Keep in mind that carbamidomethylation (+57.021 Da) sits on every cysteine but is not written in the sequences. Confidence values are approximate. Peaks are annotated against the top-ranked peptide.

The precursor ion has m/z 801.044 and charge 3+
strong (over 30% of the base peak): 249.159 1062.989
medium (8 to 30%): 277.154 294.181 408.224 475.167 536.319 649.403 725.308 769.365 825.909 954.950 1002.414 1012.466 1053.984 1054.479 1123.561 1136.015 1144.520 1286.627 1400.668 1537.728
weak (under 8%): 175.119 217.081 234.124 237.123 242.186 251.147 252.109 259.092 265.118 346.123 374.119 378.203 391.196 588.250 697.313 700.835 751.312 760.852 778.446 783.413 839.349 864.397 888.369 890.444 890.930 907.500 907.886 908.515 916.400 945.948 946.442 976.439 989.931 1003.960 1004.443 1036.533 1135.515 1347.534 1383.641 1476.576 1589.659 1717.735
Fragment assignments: 294.181 (y2 +FK) | 408.224 (y3 +N) | 536.319 (y4 +K) | 649.403 (y5 +L) | 778.446 (y6 +E) | 1036.533 (y8 +EE) | 1123.561 (y9 +S) | 1286.627 (y10 +Y) | 1400.668 (y11 +N) | 700.835 (y11++) | 1537.728 (y12 +H) | 769.365 (y12++) | 825.909 (y13++ +L) | 954.950 (y15++ +EE) | 1012.466 (y16++ +D) | 1062.989 (y17++ +T) | 1144.520 (y18++ +Y) | 277.154 (b2 +IY) | 378.203 (b3 +T) | 751.312 (b6 +DEE) | 864.397 (b7 +L) | 1054.479 (b17++) | 391.196 (y3-NH3) | 1383.641 (y11-NH3) | 760.852 (y12-NH3++) | 945.948 (y15-H2O++) | 946.442 (y15-NH3++) | 1003.960 (y16-NH3++) | 1053.984 (y17-H2O++) | 1135.515 (y18-H2O++) | 1136.015 (y18-NH3++) | 249.159 (a2) | 217.081 (int. TD) | 237.123 (int. YT-CO) | 242.186 (int. LK) | 252.109 (int. HN) | 259.092 (int. EE) | 265.118 (int. YT) | 346.123 (int. TDE) | 374.119 (int. DEE) | 475.167 (int. TDEE)
Possible peptides:
- IYTDEELHNYSEEELKNFK, secure, 99%
Formula: C107H157N25O38; Calculated mass: 2400.1121 Da; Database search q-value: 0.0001; Neutral mass: 2400.110 Da; Order not shown by the fragments: F18-K19

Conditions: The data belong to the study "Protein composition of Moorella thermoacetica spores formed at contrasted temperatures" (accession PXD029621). The sample comes from Moorella thermoacetica ATCC 39073. Conditions of this sample: strain: ATCC 39073; material: spores; treatment: sporulation at 55 °C; medium: meat liver agar; extract: total spore protein extract. The proteins were cleaved with trypsin. The instrument in this experiment was Exactive Plus; ions were fragmented by HCD.